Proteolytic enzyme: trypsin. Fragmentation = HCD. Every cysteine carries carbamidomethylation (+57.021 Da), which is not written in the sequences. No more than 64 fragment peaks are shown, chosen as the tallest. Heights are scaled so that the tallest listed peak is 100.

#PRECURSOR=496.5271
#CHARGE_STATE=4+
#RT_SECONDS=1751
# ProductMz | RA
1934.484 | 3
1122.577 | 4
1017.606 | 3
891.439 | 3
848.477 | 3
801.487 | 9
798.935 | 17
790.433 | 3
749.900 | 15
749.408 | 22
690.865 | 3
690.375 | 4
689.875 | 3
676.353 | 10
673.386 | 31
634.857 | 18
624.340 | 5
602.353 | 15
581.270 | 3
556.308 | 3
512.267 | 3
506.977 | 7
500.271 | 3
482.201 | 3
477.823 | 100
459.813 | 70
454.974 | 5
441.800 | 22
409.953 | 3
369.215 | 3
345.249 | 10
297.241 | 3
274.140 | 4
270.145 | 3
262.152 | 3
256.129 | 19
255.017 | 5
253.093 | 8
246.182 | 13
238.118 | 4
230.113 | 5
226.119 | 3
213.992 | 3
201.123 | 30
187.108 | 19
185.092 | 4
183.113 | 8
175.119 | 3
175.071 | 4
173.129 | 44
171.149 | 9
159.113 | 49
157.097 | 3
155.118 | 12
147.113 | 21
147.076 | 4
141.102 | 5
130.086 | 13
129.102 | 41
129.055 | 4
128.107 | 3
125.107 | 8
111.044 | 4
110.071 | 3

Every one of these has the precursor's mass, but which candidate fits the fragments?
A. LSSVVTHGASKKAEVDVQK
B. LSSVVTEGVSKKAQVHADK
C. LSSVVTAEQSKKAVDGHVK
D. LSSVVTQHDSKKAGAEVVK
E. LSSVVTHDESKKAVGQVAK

Answer: D

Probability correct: 0.99
Peak annotations: 173.129 is y3++, 129.102 is y1-H2O+, 673.386 is y7+, 201.123 is b2+, 749.408 is y14++, 147.113 is y1+, 256.129 is internal-SSV-H2O, 634.857 is y12++, 798.935 is y15++, 602.353 is y6+, 130.086 is y1-NH3+, 246.182 is y2+, 345.249 is y3+, 801.487 is y8+, 183.113 is b2-H2O+, 690.375 is y13-NH3++, 274.140 is internal-SSV, 482.201 is internal-TQHD, 848.477 is y16++, 270.145 is b3-H2O+, 689.875 is y13-H2O++, 369.215 is b4-H2O+, 110.071 is Imm-H, 790.433 is y15-NH3++